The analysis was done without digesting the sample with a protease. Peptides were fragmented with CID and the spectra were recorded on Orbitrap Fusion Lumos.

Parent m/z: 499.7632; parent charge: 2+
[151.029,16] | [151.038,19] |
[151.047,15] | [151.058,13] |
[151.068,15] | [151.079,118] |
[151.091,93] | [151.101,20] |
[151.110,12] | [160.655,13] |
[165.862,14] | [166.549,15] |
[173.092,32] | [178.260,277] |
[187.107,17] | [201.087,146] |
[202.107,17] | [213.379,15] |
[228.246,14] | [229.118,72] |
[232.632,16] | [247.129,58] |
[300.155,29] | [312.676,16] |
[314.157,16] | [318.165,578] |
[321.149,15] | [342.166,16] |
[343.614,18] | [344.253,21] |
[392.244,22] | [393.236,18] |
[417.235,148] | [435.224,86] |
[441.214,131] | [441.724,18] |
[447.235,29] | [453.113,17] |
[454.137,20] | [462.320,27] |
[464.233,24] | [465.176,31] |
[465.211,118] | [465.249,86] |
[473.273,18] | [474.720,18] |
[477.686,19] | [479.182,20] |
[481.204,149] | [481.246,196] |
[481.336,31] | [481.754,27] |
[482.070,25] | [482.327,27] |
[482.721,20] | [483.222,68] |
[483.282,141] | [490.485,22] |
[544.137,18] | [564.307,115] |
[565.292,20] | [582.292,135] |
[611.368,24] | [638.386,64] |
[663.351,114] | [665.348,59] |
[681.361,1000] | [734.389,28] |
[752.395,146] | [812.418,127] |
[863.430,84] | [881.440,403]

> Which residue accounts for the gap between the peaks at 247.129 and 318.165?
gap=71.036; residue=alanine (A); residue mass=71.037

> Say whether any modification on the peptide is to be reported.
No, nothing to report.

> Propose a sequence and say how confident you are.
1. SVFTFVAEV, 99%

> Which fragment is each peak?
AE-CO internal: 173.092
b2: 187.107
AE internal: 201.087
y2-H2O: 229.118
y2: 247.129
y3-H2O: 300.155
y3: 318.165
y4: 417.235
b4: 435.224
y5: 564.307
b5: 582.292
b6-H2O: 663.351
y6: 665.348
b6: 681.361
b7-H2O: 734.389
b7: 752.395
y7: 812.418
b8-H2O: 863.430
b8: 881.440